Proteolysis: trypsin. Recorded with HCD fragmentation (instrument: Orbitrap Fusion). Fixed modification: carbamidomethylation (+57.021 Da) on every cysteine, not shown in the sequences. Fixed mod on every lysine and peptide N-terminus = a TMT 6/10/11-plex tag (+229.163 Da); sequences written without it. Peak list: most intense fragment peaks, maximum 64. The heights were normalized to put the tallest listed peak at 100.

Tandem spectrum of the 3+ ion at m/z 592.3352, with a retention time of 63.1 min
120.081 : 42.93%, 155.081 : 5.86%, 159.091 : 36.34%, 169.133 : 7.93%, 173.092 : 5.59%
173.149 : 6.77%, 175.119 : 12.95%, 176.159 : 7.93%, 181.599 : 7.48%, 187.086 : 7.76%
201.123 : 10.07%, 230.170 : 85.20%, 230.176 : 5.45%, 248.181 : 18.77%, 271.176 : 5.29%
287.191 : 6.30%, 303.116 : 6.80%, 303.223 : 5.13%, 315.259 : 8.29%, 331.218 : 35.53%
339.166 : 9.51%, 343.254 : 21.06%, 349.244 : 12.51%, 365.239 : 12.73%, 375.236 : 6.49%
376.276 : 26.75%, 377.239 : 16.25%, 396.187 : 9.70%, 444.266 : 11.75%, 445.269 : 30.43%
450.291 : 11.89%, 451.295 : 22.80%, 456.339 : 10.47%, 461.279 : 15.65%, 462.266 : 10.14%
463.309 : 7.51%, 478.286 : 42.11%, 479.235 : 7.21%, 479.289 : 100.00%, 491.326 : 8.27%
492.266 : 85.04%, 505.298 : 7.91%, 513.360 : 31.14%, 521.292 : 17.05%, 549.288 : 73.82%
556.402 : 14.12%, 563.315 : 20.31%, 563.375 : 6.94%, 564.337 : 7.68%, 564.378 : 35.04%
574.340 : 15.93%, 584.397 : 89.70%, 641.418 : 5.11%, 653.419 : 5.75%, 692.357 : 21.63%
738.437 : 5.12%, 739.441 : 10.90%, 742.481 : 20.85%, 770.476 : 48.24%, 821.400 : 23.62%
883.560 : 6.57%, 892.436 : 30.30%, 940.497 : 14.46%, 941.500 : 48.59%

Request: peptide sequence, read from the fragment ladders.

The precursor's neutral mass is 1773.984 Da, given m/z 592.3352 and charge 3+.

Here is the y series, read from the C-terminus and starting from water plus a proton (19.018):
y1 175.119: +156.101 = R
y3 375.236: +200.117 = perhaps L/I + S, or T + V (order unknown)
y4 462.266: +87.030 = S
y5 563.315: +101.049 = T
y6 692.357: +129.042 = E
y7 821.400: +129.043 = E
y8 892.436: +71.036 = A
From the final y ion to the whole peptide (MH+): 882.56 = an unassigned stretch

b series, N-terminal end first, starting from the mass of a proton (1.007):
b1 343.254: +342.247 = L/I with the terminal +229.16
b2 456.339: +113.085 = L/I
b3 513.360: +57.021 = G
b4 584.397: +71.037 = A
b5 770.476: +186.079 = W
b6 883.560: +113.084 = L/I

That gives LLGAWLAEETS[gap 200.117]R; these steps do not settle the rest. L = Leu or Ile.

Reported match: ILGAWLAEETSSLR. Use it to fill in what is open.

Gap 200.117 -> SL (200.116)
Total: 1773.983 Da calculated, 1773.984 Da from the precursor.

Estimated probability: 0.99
Identified fragments: y1 (175.119) | y3 (375.236) | y4 (462.266) | y5 (563.315) | y6 (692.357) | y7 (821.400) | y8 (892.436) | b1 (343.254) | b2 (456.339) | b3 (513.360) | b4 (584.397) | b5 (770.476) | b6 (883.560) | y2-NH3 (271.176) | a1 (315.259) | a4 (556.402) | a5 (742.481) | immonium W (159.091) | tag ion (230.170)